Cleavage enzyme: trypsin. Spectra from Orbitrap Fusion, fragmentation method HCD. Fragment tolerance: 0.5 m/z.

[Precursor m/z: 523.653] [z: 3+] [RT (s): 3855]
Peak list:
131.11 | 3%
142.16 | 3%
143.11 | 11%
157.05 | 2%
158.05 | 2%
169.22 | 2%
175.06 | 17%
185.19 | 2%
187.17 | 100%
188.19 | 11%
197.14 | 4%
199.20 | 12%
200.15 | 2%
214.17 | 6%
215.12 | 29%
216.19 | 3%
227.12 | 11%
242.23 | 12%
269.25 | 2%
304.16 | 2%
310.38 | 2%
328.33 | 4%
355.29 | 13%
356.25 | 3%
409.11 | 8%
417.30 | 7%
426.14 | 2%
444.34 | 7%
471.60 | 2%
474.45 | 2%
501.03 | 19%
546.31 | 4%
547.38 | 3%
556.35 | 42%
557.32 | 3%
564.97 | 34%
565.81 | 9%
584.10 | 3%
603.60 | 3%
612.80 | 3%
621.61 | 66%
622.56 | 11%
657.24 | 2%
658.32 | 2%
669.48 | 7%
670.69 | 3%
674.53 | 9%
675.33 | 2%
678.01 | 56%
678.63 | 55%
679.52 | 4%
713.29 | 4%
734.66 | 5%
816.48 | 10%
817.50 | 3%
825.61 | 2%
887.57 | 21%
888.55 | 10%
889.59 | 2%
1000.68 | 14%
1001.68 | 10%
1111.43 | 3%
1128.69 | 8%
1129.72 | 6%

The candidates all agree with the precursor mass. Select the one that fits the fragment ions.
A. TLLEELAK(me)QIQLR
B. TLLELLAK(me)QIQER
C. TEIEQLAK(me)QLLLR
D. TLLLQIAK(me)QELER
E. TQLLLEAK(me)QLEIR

D fits best. The b and y ions that match come to 8 for A, 9 for B, 3 for C, 18 for D and 8 for E.

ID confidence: high, 90%
Marked peaks:
  157.05 y1-H2O
  175.06 y1
  187.17 a2
  197.14 b2-H2O
  215.12 b2
  304.16 y2
  328.33 b3
  417.30 y3
  444.34 y7^2
  501.03 y8^2
  546.31 y4
  564.97 y9^2
  621.61 y10^2
  674.53 y5
  678.01 y11^2
  734.66 y12^2
  816.48 y6
  817.50 y6+i
  887.57 y7
  888.55 y7+i
  1000.68 y8
  1001.68 y8+i
  1128.69 y9
  1129.72 y9+i